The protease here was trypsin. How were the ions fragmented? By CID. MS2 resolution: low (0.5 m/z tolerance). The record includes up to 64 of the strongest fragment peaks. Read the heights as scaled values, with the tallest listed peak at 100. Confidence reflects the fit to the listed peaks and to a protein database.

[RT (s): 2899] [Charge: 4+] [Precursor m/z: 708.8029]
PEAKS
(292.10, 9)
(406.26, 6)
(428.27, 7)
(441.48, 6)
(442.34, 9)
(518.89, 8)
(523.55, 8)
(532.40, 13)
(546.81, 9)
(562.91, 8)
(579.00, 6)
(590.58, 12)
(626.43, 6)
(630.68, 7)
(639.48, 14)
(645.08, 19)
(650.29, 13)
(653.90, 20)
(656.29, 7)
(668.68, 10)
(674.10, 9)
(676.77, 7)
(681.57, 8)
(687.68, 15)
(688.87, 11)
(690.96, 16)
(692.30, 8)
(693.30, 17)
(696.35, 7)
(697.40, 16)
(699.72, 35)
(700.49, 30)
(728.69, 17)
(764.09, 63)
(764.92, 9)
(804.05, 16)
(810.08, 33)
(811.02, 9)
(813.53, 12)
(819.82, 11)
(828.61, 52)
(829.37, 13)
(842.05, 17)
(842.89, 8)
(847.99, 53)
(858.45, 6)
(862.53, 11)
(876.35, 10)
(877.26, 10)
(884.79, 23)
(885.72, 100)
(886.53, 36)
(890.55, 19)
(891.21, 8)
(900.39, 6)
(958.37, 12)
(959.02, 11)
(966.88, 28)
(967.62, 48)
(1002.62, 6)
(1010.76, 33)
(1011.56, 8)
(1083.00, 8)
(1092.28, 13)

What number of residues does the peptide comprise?
Residues: 22.

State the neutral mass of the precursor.
2831.182 Da = 4 × (m/z − 1.00728).

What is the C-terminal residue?
K = lysine.

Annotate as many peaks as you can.
885.72: y14++, 764.09: y12++, 847.99: y20+++, 828.61: y13++, 810.08: y19+++, 1010.76: y16++, 966.88: y15++, 653.90: b10++, 1092.28: y17++, 532.40: y4 or b8++, 650.29: b5, 813.53: b6, 862.53: b20+++, 292.10: b2, 674.10: y16+++, 562.91: y8++, 900.39: b7, 406.26: b3

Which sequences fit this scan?
YKNPM(+15.99)YSYNEDGTEHYYEFHTK (near certain, 99%)

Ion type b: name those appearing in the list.
b2, b3, b5, b6, b7, b10 and b20.

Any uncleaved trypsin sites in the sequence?
Yes, 1: after K2.

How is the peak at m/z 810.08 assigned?
m/z 810.08 is due to y19+++, that is, the last 19 residues (PMYSYNEDGTEHYYEFHTK), charge 3+.

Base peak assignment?
The peak at m/z 885.72 belongs to y14++, i.e. the last 14 residues (NEDGTEHYYEFHTK), charge 2+.